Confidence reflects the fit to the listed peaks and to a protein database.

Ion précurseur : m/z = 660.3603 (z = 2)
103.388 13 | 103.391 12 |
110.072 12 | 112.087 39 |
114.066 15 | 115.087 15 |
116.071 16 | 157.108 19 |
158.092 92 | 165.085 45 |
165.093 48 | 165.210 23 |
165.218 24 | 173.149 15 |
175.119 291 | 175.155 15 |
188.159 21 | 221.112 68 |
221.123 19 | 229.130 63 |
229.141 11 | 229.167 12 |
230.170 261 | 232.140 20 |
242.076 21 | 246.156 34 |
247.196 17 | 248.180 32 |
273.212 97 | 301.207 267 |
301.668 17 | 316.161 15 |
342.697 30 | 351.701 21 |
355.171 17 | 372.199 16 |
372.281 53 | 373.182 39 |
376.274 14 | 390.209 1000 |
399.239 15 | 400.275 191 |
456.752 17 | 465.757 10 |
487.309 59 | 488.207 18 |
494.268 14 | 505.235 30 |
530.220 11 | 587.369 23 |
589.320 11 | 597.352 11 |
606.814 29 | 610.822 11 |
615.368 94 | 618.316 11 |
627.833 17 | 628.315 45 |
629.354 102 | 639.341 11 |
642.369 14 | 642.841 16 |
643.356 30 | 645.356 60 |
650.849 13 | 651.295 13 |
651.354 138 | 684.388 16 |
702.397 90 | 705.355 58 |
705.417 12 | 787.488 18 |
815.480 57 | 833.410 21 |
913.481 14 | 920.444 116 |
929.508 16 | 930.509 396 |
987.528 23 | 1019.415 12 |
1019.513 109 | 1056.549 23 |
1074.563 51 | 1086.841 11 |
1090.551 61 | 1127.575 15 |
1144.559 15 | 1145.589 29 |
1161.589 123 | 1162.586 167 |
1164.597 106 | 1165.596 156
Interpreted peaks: 175.12 -> y1 +R, 246.16 -> y2 +A, 390.21 -> y4 +GS, 505.24 -> y5 +D, 618.32 -> y6 +L, 705.36 -> y7 +S, 833.41 -> y8 +Q, 920.44 -> y9 +S, 1019.51 -> y10 +V, 301.21 -> b1 +[TMT6plex]-A, 400.28 -> b2 +V, 487.31 -> b3 +S, 615.37 -> b4 +Q, 702.40 -> b5 +S, 815.48 -> b6 +L, 930.51 -> b7 +D, 987.53 -> b8 +G, 1074.56 -> b9 +S, 1145.59 -> b10 +A, 157.11 -> y1-H2O, 158.09 -> y1-NH3, 229.13 -> y2-NH3, 316.16 -> y3-NH3, 372.20 -> y4-H2O, 373.18 -> y4-NH3, 488.21 -> y5-NH3, 597.35 -> b4-H2O, 684.39 -> b5-H2O, 913.48 -> b7-NH3, 1056.55 -> b9-H2O, 273.21 -> a1, 372.28 -> a2, 587.37 -> a4, 787.49 -> a6, 651.35 -> prec-H2O^2, 112.09 -> imm R-NH3, 230.17 -> intact tag
Call: [TMT6plex]-AVSQSLDGSAR, probability 99%
Modified residues: a TMT 6/10/11-plex tag on the N-terminus | Formula: C51[13C]4H95N16[15N]O20 | Theoretical neutral mass: 1318.7044 Da | Error: +1.3 ppm | Bonds covered: 10 of 10 | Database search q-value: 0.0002 | Precursor neutral mass: 1318.706 Da | Residues the ladder does not order: none

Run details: Biological source: Oceanidesulfovibrio marinus. The sample: run type: fraction series; strain: CS1; material: cells. Digested with trypsin. Spectra from Q Exactive Plus, fragmentation method HCD.